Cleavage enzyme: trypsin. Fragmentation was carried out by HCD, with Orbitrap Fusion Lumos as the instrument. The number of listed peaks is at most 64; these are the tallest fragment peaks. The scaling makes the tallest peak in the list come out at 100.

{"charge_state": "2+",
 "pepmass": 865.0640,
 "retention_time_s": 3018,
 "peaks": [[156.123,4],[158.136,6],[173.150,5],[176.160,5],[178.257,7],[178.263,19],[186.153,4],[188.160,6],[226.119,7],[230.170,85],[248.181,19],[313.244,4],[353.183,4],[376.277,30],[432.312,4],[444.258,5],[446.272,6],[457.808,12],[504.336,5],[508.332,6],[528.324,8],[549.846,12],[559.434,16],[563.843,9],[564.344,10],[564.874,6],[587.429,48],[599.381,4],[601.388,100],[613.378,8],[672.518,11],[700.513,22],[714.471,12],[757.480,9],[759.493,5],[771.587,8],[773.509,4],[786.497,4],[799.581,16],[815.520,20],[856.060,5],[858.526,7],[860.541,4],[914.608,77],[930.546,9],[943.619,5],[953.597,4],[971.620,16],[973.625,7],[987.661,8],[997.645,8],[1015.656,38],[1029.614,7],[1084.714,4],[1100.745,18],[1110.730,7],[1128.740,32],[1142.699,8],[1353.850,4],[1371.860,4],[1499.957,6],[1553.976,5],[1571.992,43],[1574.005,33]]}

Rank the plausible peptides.
1. (+229.16)-K(+229.16)LVDTLPQK(+229.16), probability 99%

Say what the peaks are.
{"376.277": "y1 +K(+229.16)", "504.336": "y2 +Q", "601.388": "y3 +P", "714.471": "y4 +L", "815.520": "y5 +T", "930.546": "y6 +D", "1029.614": "y7 +V", "1142.699": "y8 +L", "587.429": "b1 +(+229.16)-K(+229.16)", "700.513": "b2 +L", "799.581": "b3 +V", "914.608": "b4 +D", "457.808": "b4 2+", "1015.656": "b5 +T", "508.332": "b5 2+", "1128.740": "b6 +L", "564.874": "b6 2+", "1353.850": "b8 +PQ", "997.645": "b5-H2O", "1110.730": "b6-H2O", "559.434": "a1", "672.518": "a2", "771.587": "a3", "987.661": "a5", "1100.745": "a6", "856.060": "parent-H2O 2+", "226.119": "internal-PQ", "230.170": "whole tag"}

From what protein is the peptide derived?
Uteroglobin (Scgb1a1, A0A061IBM0), residues 64 to 72.